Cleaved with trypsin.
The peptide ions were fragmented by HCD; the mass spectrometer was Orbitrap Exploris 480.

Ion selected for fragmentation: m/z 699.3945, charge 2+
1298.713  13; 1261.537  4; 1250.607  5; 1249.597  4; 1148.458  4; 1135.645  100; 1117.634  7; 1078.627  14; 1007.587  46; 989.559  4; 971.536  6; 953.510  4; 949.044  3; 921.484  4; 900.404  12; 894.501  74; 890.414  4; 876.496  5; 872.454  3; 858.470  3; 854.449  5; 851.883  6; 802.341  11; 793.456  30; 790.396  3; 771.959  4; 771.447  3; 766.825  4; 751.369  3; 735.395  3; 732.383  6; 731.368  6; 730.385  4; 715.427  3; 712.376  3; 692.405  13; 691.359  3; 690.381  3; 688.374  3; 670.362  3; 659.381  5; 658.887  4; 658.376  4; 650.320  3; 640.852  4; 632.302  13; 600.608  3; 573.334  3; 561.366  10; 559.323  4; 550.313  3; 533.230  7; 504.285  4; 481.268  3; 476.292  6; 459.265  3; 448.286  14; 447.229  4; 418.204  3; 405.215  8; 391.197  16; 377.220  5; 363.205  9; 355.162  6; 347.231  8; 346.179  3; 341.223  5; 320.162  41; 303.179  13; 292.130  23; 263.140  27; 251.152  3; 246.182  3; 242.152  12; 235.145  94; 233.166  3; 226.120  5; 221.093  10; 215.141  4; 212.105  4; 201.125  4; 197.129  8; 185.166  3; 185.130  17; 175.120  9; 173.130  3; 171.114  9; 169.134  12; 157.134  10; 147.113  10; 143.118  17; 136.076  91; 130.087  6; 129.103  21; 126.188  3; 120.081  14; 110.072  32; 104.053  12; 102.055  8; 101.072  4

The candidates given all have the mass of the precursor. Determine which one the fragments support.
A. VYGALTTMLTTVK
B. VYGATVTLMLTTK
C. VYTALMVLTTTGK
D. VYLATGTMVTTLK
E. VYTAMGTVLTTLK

Choice A, VYGALTTMLTTVK.

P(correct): 99%
Interpreted peaks: 104.053 [immonium M], 129.103 [y1-H2O], 130.087 [y1-NH3], 136.076 [immonium Y], 147.113 [y1], 157.134 [internal-AL-CO], 173.130 [internal-TV-CO], 185.130 [internal-AL], 197.129 [internal-LT-H2O], 201.125 [internal-TV], 215.141 [internal-LT], 221.093 [internal-YG], 235.145 [a2], 246.182 [y2], 263.140 [b2], 292.130 [internal-YGA], 320.162 [b3], 346.179 [internal-TML], 347.231 [y3], 363.205 [a4], 391.197 [b4], 405.215 [internal-YGAL], 447.229 [internal-LTTM], 476.292 [a5], 504.285 [b5], 559.323 [y11-H2O++], 561.366 [y5], 640.852 [y12-H2O++], 688.374 [b7-H2O], 690.381 [precursor-H2O++], 692.405 [y6], 793.456 [y7], 876.496 [y8-H2O], 894.501 [y8], 1007.587 [y9], 1078.627 [y10], 1117.634 [y11-H2O], 1135.645 [y11], 1298.713 [y12]
Likely interfering peptide: AVAIPLDREVIHILPQEYVVDDQR, charge 4, m/z 697.89; its peaks: 171.114 [b2], 175.120 [y1], 242.152 [b3], 303.179 [y2], 418.204 [y3], 632.302 [y5], 731.368 [y6]